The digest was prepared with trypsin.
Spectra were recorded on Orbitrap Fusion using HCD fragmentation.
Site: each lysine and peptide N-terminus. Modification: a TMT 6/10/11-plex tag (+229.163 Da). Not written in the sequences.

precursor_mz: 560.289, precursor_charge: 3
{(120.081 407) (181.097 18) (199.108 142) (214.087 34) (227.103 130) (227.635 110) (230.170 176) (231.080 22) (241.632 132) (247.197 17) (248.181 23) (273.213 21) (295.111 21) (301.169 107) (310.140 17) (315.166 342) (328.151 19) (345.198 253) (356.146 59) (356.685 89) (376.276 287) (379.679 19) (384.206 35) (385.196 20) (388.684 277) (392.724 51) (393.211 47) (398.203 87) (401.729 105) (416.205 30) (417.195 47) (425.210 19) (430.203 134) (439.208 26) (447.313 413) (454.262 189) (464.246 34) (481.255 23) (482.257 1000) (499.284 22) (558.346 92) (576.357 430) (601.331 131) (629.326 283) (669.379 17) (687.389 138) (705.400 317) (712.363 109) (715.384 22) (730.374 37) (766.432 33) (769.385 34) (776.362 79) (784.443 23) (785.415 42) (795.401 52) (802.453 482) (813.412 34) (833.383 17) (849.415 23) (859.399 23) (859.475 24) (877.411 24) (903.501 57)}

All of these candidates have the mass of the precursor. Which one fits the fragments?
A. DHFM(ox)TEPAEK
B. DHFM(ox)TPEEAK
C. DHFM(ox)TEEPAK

B
Matched b and y fragment ions: 14 for A, 16 for B and 14 for C.

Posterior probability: 0.99
Explained peaks: 120.08: F immonium, 181.10: internal TP-H2O, 199.11: internal TP, 227.10: internal PE, 230.17: cleaved tag, 241.63: b2 2+, 295.11: internal FM(ox), 310.14: internal TPE-H2O, 315.17: b3 2+, 328.15: internal TPE, 345.20: b1, 356.15: internal PEE, 376.28: y1, 379.68: b4-H2O 2+, 388.68: b4 2+, 392.72: y5-H2O 2+, 401.73: y5 2+, 430.20: b5-H2O 2+, 439.21: b5 2+, 447.31: y2, 454.26: a2, 464.25: b2-H2O, 482.26: b2, 558.35: y3-H2O, 576.36: y3, 601.33: a3, 629.33: b3, 687.39: y4-H2O, 705.40: y4, 712.36: b4-CH4SO, 776.36: b4, 784.44: y5-H2O, 802.45: y5, 813.41: b5-CH4SO, 849.42: a5, 859.40: b5-H2O, 877.41: b5, 903.50: y6